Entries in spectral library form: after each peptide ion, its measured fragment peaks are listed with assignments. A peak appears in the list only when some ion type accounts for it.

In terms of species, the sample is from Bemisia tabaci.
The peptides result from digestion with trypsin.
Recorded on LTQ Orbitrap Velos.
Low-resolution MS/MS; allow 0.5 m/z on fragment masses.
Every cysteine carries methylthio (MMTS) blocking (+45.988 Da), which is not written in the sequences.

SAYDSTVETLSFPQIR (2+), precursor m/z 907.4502
(513.31, 100) y4
(514.27, 8) y4 iso1
(660.38, 51) y5
(661.40, 8) y5 iso1
(706.29, 9) b7-18
(724.38, 5) b7
(747.36, 58) y6
(748.45, 7) y6 iso1
(853.42, 5) b8
(860.46, 15) y7
(861.48, 4) y7 iso1
(936.28, 5) b9-18
(954.40, 5) b9
(961.49, 23) y8
(962.54, 7) y8 iso1
(1049.31, 24) b10-18
(1050.41, 4) b10-18 iso1
(1067.43, 14) b10
(1090.43, 39) y9
(1091.46, 8) y9 iso1
(1136.32, 15) b11-18
(1137.36, 4) b11-18 iso1
(1154.40, 15) b11
(1155.35, 6) b11 iso1
(1171.58, 4) y10-18
(1283.39, 25) b12-18
(1284.39, 5) b12-18 iso1
Posterior probability: 99%

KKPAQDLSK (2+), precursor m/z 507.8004
(240.21, 6) b2-17
(257.32, 8) b2
(434.53, 10) b8^2+ or y8-18^2+
(444.00, 33) y8^2+
(498.99, 36) p-18^2+
(668.35, 8) b6
(669.36, 2) b6 iso1
(740.37, 3) y7-18
(758.38, 100) y7
(759.37, 28) y7 iso1
(886.41, 14) y8
(887.39, 6) y8 iso1
Posterior probability: 99%

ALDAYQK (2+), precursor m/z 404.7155
(147.10, 1) y1
(157.13, 17) a2
(185.10, 19) b2
(300.33, 5) b3
(438.45, 4) y3
(439.55, 2) y3 iso1
(509.30, 7) y4
(624.28, 100) y5
(625.28, 13) y5 iso1
(662.33, 4) b6
(663.39, 1) b6 iso1
Posterior probability: 98%

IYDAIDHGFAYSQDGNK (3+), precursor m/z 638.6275
(249.20, 6) a2
(277.22, 4) b2
(433.21, 3) y4
(552.28, 4) b10^2+
(561.18, 3) y5
(562.26, 1) y5 iso1
(576.23, 1) b5
(648.27, 10) y6
(649.35, 3) y6 iso1
(669.86, 5) y12^2+
(726.56, 8) y13^2+
(762.06, 12) y14^2+
(811.30, 10) y7
(812.32, 2) y7 iso1
(819.54, 100) y15^2+
(882.31, 5) y8
(883.36, 1) y8 iso1
(884.61, 4) b16^2+
(885.41, 2) b8
(892.04, 3) y16-18^2+
(901.07, 21) y16^2+
(1032.40, 2) b9
Posterior probability: 99%

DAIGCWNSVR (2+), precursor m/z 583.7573
(187.09, 3) b2
(272.23, 4) a3
(300.45, 13) b3
(475.30, 10) y4
(488.03, 2) b5-18
(490.81, 67) y8^2+
(506.17, 8) b5
(574.59, 24) p-18^2+
(661.32, 20) y5
(662.28, 2) y5 iso1
(674.27, 2) b6-18
(692.28, 4) b6
(693.39, 1) b6 iso1
(806.25, 4) b7
(810.28, 20) y6
(811.40, 2) y6 iso1
(850.35, 2) y7-17
(867.30, 100) y7
(868.28, 13) y7 iso1
(980.38, 5) y8
(992.26, 4) b9
Posterior probability: 99%